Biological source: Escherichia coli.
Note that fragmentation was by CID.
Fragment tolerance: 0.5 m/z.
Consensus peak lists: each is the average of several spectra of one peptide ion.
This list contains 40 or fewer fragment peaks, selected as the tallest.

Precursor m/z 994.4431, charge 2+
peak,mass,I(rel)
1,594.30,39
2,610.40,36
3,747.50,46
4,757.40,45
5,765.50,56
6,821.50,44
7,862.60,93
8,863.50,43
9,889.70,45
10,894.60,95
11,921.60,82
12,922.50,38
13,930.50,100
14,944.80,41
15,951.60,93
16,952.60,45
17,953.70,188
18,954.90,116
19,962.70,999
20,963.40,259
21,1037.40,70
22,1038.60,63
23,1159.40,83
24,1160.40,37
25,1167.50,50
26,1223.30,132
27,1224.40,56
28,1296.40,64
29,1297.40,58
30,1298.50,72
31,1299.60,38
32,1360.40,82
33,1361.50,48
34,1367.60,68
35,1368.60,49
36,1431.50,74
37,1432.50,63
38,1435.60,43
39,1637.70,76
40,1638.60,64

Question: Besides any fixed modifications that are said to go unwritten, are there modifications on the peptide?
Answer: Yes, it has oxidation on M16.

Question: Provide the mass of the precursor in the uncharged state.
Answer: 1986.872 Da, found by subtracting 1.00728 from the m/z and multiplying the difference by 2.

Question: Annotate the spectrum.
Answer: 610.40 (b6-H2O); 747.50 (b7-H2O); 765.50 (b7); 821.50 (y7); 894.60 (y15 2+); 921.60 (b16 2+); 951.60 (b8); 952.60 (b8 isotope); 1037.40 (y9); 1167.50 (b10); 1223.30 (y10); 1224.40 (y10 isotope); 1298.50 (b11); 1299.60 (b11 isotope); 1360.40 (y11); 1361.50 (y11 isotope); 1431.50 (y12); 1432.50 (y12 isotope); 1435.60 (b12); 1637.70 (b14); 1638.60 (b14 isotope)

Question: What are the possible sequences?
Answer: TVGWIAHWSEMHSDGM(ox)K - near certain, 98%

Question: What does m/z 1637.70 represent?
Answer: m/z 1637.70 = b14; the first 14 residues (TVGWIAHWSEMHSD), charge 1+.

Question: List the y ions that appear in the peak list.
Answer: y7, y9, y10, y11, y12 and y15.

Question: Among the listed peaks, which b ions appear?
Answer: b7, b8, b10, b11, b12, b14 and b16.

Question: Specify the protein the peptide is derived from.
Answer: Citrate synthase (gltA, P0ABH7), residues 389 to 405.